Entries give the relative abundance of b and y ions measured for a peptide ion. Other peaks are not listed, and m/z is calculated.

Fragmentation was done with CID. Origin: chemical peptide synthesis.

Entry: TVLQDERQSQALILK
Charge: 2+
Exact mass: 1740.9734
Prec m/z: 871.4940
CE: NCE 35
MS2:
[260.197,7] [y2] [314.207,1] [b3] [373.281,12] [y3] [442.266,2] [b4] [450.779,1] [y8(2+)]
[485.751,1] [b8(2+)] [486.365,8] [y4] [528.830,14] [y9(2+)] [529.267,14] [b9(2+)] [557.293,11] [b5]
[557.402,11] [y5] [593.297,33] [b10(2+)] [593.351,33] [y10(2+)] [628.815,100] [b11(2+)] [650.865,3] [y11(2+)]
[685.357,36] [b12(2+)] [685.461,36] [y6] [686.336,4] [b6] [714.894,6] [y12(2+)] [741.899,19] [b13(2+)]
[771.436,23] [y13(2+)] [772.493,8] [y7] [798.441,6] [b14(2+)] [820.970,1] [y14(2+)] [842.437,8] [b7]
[900.551,4] [y8] [970.495,8] [b8] [1056.652,16] [y9] [1057.527,13] [b9] [1185.586,33] [b10]
[1185.695,33] [y10] [1256.623,22] [b11] [1300.722,4] [y11] [1369.707,45] [b12] [1428.781,3] [y12]
[1482.791,59] [b13] [1541.865,2] [y13] [1595.875,21] [b14]
//

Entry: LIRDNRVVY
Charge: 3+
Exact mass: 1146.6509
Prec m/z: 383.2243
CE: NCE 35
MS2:
[182.081,15] [y1] [192.142,1] [b3(2+)] [227.175,1] [b2] [249.655,1] [b4(2+)] [268.663,1] [y4(2+)]
[281.150,2] [y2] [306.677,1] [b5(2+)] [325.685,1] [y5(2+)] [383.198,1] [y6(2+)] [383.277,1] [b3]
[384.727,1] [b6(2+)] [434.262,7] [b7(2+)] [461.249,14] [y7(2+)] [483.796,100] [b8(2+)] [498.303,1] [b4]
[517.791,11] [y8(2+)] [536.319,1] [y4] [612.346,1] [b5] [650.362,1] [y5] [765.389,1] [y6]
//

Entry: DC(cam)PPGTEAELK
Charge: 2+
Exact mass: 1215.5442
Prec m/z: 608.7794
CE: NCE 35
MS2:
[260.197,3] [y2] [276.065,16] [b2] [295.163,1] [y5(2+)] [373.118,3] [b3] [374.198,1] [y7(2+)]
[389.239,1] [y3] [460.277,3] [y4] [470.170,4] [b4] [471.251,100] [y9(2+)] [527.192,5] [b5]
[551.266,36] [y10(2+)] [589.319,9] [y5] [628.240,1] [b6] [690.367,3] [y6] [747.388,5] [y7]
[757.282,3] [b7] [844.441,8] [y8] [941.494,58] [y9] [957.362,2] [b9] [1070.446,4] [b10]
//

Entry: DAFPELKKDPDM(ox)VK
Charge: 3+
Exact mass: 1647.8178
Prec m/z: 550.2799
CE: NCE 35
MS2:
[187.071,5] [b2] [197.112,1] [y3(2+)] [246.181,1] [y2] [303.152,6] [y5(2+)] [334.140,7] [b3]
[360.665,2] [y6(2+)] [393.217,2] [y3] [401.211,1] [b7(2+)] [424.713,2] [y7(2+)] [431.193,1] [b4]
[465.258,2] [b8(2+)] [488.760,45] [y8(2+)] [508.244,1] [y4] [522.772,38] [b9(2+)] [560.235,1] [b5]
[571.298,1] [b10(2+)] [605.296,29] [y5] [609.824,3] [y10(2+)] [628.812,3] [b11(2+)] [658.350,100] [y11(2+)]
[673.319,1] [b6] [702.329,1] [b12(2+)] [720.323,3] [y6] [731.884,33] [y12(2+)] [751.863,1] [b13(2+)]
[767.403,2] [y13(2+)] [801.414,1] [b7] [848.418,2] [y7] [929.509,1] [b8] [976.513,1] [y8]
[1044.536,1] [b9] [1089.597,1] [y9] [1218.640,1] [y10]
//

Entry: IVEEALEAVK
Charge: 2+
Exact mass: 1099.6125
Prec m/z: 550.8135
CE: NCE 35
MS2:
[213.160,20] [b2] [246.181,2] [y2] [315.695,1] [y6(2+)] [317.218,5] [y3] [342.202,4] [b3]
[380.216,1] [y7(2+)] [444.737,5] [y8(2+)] [446.261,11] [y4] [471.245,4] [b4] [494.271,3] [y9(2+)]
[542.282,10] [b5] [559.345,10] [y5] [630.382,9] [y6] [655.366,7] [b6] [759.425,16] [y7]
[784.409,3] [b7] [855.446,5] [b8] [888.467,100] [y8] [954.514,20] [b9] [987.536,5] [y9]
//

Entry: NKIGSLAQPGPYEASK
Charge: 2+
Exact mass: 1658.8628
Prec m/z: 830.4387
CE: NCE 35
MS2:
[234.145,1] [y2] [243.145,2] [b2] [305.182,3] [y3] [356.229,7] [b3] [413.251,1] [b4]
[434.225,1] [y4] [455.261,1] [b9(2+)] [500.283,4] [b5] [532.298,1] [b11(2+)] [597.288,2] [y5]
[613.367,11] [b6] [624.317,1] [y12(2+)] [678.351,1] [b13(2+)] [684.404,20] [b7] [694.341,6] [y6]
[709.370,3] [y14(2+)] [713.870,1] [b14(2+)] [751.362,7] [y7] [757.386,3] [b15(2+)] [773.417,5] [y15(2+)]
[812.462,84] [b8] [848.415,100] [y8] [909.515,3] [b9] [966.537,5] [b10] [976.473,10] [y9]
[1047.510,35] [y10] [1063.589,1] [b11] [1160.595,8] [y11] [1226.653,3] [b12] [1247.627,8] [y12]
[1304.648,40] [y13] [1355.695,6] [b13] [1417.732,21] [y14] [1426.733,5] [b14] [1513.765,2] [b15]
//

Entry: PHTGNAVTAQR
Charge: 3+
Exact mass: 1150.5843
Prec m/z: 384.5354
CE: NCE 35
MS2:
[152.092,1] [y2(2+)] [175.119,1] [y1] [187.611,1] [y3(2+)] [197.098,1] [b4(2+)] [235.119,2] [b2]
[238.135,21] [y4(2+)] [254.119,1] [b5(2+)] [287.669,8] [y5(2+)] [289.638,7] [b6(2+)] [303.178,6] [y2]
[323.188,1] [y6(2+)] [336.167,1] [b3] [339.172,90] [b7(2+)] [374.215,12] [y3] [389.696,1] [b8(2+)]
[408.720,1] [y8(2+)] [425.214,2] [b9(2+)] [459.244,1] [y9(2+)] [475.262,100] [y4] [489.244,1] [b10(2+)]
[507.231,1] [b5] [527.773,1] [y10(2+)] [574.331,3] [y5] [578.268,26] [b6] [645.368,1] [y6]
[677.337,8] [b7] [778.384,1] [b8] [816.432,1] [y8] [849.421,1] [b9]
//

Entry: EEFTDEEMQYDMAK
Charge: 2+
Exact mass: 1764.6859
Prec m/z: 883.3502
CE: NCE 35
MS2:
[259.092,5] [b2] [349.190,19] [y3] [406.161,9] [b3] [464.217,50] [y4] [507.209,5] [b4]
[508.215,1] [y8(2+)] [622.235,17] [b5] [627.281,94] [y5] [630.250,2] [y10(2+)] [680.773,18] [y11(2+)]
[751.278,16] [b6] [754.308,89] [y12(2+)] [755.339,85] [y6] [818.829,5] [y13(2+)] [886.380,4] [y7]
[1011.361,20] [b8] [1015.422,100] [y8] [1139.420,27] [b9] [1144.465,69] [y9] [1259.492,72] [y10]
[1302.483,21] [b10] [1360.540,52] [y11] [1417.510,14] [b11] [1507.608,26] [y12] [1548.551,13] [b12]
[1619.588,14] [b13] [1636.651,1] [y13]
//

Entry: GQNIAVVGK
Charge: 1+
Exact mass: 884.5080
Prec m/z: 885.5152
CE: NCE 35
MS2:
[300.130,6] [b3] [303.203,16] [y3] [402.271,33] [y4] [413.214,13] [b4] [473.308,48] [y5]
[484.251,25] [b5] [583.320,100] [b6] [586.392,21] [y6] [682.388,85] [b7] [700.435,22] [y7]
[739.410,41] [b8]
//